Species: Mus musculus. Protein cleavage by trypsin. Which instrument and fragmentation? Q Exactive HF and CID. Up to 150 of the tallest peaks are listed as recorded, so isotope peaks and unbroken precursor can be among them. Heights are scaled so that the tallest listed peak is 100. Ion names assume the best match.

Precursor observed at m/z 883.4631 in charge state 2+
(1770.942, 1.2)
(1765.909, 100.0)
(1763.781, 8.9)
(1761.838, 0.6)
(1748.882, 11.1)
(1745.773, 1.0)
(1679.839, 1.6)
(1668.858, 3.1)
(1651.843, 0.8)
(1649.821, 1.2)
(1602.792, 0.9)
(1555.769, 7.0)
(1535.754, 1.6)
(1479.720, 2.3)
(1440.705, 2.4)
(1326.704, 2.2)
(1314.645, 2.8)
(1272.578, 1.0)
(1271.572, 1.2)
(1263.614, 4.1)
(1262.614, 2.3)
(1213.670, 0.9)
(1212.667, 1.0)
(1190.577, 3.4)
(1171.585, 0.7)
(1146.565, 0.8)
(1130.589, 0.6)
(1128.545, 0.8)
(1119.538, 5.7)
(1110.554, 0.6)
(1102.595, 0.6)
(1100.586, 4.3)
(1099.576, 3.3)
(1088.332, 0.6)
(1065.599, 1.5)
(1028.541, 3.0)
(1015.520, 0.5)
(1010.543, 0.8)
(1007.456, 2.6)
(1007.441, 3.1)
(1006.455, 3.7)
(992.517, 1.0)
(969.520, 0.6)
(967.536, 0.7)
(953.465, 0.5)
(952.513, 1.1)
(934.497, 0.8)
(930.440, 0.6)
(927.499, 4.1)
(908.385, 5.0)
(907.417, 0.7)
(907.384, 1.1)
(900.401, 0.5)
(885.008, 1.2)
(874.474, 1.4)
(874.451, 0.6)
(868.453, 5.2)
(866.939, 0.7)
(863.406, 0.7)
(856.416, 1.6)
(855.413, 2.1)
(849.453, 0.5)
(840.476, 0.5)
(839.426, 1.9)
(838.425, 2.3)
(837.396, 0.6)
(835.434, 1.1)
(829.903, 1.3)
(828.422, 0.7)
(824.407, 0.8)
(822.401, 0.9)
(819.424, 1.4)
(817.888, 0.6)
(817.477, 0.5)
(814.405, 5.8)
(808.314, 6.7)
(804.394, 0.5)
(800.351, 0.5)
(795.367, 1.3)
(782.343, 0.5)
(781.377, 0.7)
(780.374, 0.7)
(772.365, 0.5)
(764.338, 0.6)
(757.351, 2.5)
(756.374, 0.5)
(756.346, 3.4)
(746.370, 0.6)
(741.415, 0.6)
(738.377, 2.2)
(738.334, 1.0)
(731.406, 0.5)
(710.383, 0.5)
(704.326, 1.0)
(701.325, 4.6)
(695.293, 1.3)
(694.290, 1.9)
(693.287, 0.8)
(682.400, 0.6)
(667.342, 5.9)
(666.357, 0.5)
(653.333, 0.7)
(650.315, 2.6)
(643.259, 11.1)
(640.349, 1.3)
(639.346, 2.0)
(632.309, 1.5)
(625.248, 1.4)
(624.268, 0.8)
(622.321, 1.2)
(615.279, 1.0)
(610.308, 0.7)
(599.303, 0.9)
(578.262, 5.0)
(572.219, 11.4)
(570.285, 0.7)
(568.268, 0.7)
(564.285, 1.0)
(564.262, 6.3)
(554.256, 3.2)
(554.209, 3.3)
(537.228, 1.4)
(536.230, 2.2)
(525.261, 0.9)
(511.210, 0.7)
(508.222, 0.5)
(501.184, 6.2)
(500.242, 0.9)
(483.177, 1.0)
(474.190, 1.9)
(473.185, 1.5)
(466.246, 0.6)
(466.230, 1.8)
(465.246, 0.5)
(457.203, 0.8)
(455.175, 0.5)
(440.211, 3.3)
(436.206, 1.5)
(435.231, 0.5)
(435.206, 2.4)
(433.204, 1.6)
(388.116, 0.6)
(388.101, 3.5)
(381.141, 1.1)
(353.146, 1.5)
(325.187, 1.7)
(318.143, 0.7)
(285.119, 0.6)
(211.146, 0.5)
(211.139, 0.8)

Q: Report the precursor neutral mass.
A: Take the m/z, subtract 1.00728, multiply what remains by 2, and you get 1764.912 Da.

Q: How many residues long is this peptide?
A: The peptide is 16 residues long.

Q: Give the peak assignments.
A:
564.262	y5
701.325	y6 +H
814.405	y7 +L
927.499	y8 +L
1028.541	y9 +T
1099.576	y10 +A
1212.667	y11 +I
1326.704	y12 +N
1555.769	y14 +ND
1668.858	y15 +L
211.146	b2 +PL
325.187	b3 +N
440.211	b4 +D
554.256	b5 +N
667.342	b6 +I
738.377	b7 +A
952.513	b9 +TL
1065.599	b10 +L
1010.543	y9-H2O
1651.843	y15-NH3
650.315	b6-NH3
822.401	b8-NH3
934.497	b9-H2O
1602.792	b15-NH3
639.346	a6
710.383	a7
874.451	precursor-H2O 2+
1765.909	precursor
640.349	a6 13C
1100.586	y10 13C
1213.670	y11 13C

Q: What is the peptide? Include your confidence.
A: PLNDNIATLLHQSSDK [very high]

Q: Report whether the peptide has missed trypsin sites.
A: Zero.

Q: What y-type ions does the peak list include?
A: y5, y6, y7, y8, y9, y10, y11, y12, y14 and y15.

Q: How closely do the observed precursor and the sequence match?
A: +6.2 ppm, based on a calculated m/z of 883.4576.